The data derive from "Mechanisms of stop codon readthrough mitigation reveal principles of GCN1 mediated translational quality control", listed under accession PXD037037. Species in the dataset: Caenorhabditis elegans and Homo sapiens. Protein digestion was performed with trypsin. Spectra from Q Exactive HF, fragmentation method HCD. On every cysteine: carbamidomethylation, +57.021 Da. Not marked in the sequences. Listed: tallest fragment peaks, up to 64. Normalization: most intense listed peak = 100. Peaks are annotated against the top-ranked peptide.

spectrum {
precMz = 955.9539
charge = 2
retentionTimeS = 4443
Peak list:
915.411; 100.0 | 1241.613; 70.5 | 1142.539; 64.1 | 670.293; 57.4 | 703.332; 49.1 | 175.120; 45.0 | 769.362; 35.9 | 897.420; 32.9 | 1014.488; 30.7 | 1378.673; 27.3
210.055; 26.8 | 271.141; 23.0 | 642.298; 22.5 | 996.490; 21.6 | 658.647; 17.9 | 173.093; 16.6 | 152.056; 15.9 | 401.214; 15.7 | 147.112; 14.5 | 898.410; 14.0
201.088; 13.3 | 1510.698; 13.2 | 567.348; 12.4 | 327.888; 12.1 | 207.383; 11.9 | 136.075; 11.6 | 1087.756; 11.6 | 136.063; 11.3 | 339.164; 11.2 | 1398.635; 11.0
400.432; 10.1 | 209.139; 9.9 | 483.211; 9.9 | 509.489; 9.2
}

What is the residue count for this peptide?
17 amino acid residues.

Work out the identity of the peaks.
175.120 [y1 +R], 401.214 [y3 +PE], 703.332 [y6 +SNT], 915.411 [y8 +PD], 1014.488 [y9 +V], 1142.539 [y10 +Q], 1241.613 [y11 +V], 1378.673 [y12 +H], 201.088 [b2 +AE], 670.293 [b6], 769.362 [b7 +V], 897.420 [b8 +Q], 996.490 [b9 +V], 1510.698 [b14], 173.093 [a2], 642.298 [a6]

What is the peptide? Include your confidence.
AEFNAHVQVPDSNTPER - very strong, 99%

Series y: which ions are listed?
y1, y3, y6, y8, y9, y10, y11 and y12.

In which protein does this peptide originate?
Heterogeneous nuclear ribonucleoprotein K homolog (hrpk-1, P91277, Caenorhabditis elegans), residues 77 to 93.

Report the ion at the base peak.
mz=915.411; ion=y8; description=the last 8 residues (PDSNTPER), charge 1+

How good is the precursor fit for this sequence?
With a calculated m/z of 955.9532, the error comes to +0.7 ppm.